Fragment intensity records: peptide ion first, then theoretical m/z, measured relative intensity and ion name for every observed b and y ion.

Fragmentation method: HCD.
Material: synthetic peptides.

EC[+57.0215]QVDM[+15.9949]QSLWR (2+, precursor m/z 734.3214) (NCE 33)
(175.12, 43) <y1>
(290.08, 35) <b2>
(361.20, 55) <y2>
(418.14, 22) <b3>
(474.28, 27) <y3>
(517.21, 4) <b4>
(561.31, 51) <y4>
(632.23, 1) <b5>
(689.37, 36) <y5>
(836.41, 32) <y6>
(951.44, 100) <y7>
(1050.50, 53) <y8>
(1178.56, 22) <y9>

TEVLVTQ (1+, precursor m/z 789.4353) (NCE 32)
(147.08, 13) <y1>
(231.10, 55) <b2>
(248.12, 24) <y2>
(330.17, 100) <b3>
(347.19, 5) <y3>
(443.25, 36) <b4>
(460.28, 2) <y4>
(542.32, 6) <b5>

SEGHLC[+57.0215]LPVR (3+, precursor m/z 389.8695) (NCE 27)
(175.12, 19) <y1>
(186.12, 14) <y3^2>
(217.08, 12) <b2>
(274.19, 8) <y2>
(342.64, 4) <b6^2>
(371.24, 100) <y3>
(411.16, 6) <b4>
(447.75, 17) <y7^2>
(476.26, 40) <y8^2>
(484.32, 18) <y4>
(524.25, 7) <b5>
(540.78, 14) <y9^2>
(644.35, 38) <y5>
(684.28, 22) <b6>
(757.44, 36) <y6>
(797.36, 1) <b7>